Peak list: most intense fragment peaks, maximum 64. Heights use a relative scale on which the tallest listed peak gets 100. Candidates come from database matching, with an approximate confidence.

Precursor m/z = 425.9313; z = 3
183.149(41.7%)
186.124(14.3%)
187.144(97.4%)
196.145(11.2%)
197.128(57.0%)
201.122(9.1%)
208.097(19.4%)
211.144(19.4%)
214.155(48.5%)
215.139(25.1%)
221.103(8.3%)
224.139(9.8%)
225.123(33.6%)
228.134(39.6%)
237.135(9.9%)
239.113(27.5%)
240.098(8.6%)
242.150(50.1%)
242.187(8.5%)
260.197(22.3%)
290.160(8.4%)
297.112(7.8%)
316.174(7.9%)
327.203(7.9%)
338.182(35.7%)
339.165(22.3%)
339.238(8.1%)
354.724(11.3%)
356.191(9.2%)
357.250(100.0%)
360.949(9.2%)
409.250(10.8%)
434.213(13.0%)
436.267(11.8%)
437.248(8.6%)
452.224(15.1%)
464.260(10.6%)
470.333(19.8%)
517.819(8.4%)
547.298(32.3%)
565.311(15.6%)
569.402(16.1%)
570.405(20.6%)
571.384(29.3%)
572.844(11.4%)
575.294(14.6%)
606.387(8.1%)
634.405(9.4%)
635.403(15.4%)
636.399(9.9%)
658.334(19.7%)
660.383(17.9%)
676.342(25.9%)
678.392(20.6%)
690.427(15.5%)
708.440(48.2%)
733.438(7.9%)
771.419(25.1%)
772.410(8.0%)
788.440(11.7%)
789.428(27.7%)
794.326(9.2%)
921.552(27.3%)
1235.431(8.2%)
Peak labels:
y2	260.197
y3	357.250
y4	470.333
y5	571.384
y6	708.440
y6^2+	354.724
y8	921.552
y9^2+	517.819
b2	242.150
y2-H2O	242.187
y3-H2O	339.238
y6-H2O	690.427
y10-H2O^2+	572.844
b2-H2O	224.139
b2-NH3	225.123
b7-H2O	788.440
b7-NH3	789.428
a2	214.155
internal INV	327.203
internal VHT	338.182
internal QIN	356.191
internal NVHT	452.224
internal INVH	464.260
Peptide call: IQINVHTLPLK [near certain]
PTMs: none
Molecular formula: C59H102N16O15
Matched intensity: 42%
Backbone bonds with an ion: 7 of 10
From protein: Large ribosomal subunit protein bL25 (rplY, Q8KCQ1)
Residues: 122-132
Protein's organism: Chlorobaculum tepidum
Precursor neutral mass: 1274.772 Da

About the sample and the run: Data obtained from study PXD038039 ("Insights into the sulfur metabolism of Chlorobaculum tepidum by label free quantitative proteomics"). Sample origin: Chlorobaculum tepidum TLS. Sample details: material: whole cell lysate; time: 40 hours post incubation. Protein cleavage by trypsin. Fragmentation technique: HCD.